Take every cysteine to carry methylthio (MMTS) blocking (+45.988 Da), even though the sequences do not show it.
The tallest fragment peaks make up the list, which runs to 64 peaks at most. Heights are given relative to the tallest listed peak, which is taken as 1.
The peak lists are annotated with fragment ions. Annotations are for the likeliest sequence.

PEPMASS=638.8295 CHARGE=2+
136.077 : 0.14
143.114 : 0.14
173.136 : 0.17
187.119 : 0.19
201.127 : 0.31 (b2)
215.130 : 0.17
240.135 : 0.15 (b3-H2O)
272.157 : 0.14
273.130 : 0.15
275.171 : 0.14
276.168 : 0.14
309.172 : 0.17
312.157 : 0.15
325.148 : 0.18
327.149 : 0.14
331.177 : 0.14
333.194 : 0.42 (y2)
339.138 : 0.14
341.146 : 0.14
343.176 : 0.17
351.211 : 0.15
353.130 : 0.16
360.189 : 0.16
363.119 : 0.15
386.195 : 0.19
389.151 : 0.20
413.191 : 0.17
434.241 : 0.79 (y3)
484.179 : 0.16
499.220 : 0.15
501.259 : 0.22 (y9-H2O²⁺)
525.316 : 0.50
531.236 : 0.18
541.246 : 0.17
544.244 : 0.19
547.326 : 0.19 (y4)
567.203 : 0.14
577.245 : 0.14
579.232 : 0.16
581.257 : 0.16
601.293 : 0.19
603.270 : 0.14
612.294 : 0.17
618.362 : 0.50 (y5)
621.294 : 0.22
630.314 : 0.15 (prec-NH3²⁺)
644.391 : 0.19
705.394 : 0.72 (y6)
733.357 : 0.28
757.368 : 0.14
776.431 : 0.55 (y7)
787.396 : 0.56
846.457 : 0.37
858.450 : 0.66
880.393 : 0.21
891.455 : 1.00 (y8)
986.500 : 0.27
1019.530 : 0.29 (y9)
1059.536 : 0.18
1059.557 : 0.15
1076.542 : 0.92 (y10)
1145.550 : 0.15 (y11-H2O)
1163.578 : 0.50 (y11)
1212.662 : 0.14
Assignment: LSGQDASAITWK
Confidence in the match: 99%
Alternatives: none in contention
Modifications: none
Precursor mass error: -1.1 ppm
Bonds covered: 10 of 11
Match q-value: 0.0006
Measured neutral mass: 1275.644 Da
Order not fixed by the main ion series: W11-K12

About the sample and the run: The peptides come from proteins digested with trypsin. MS used: TripleTOF 5600.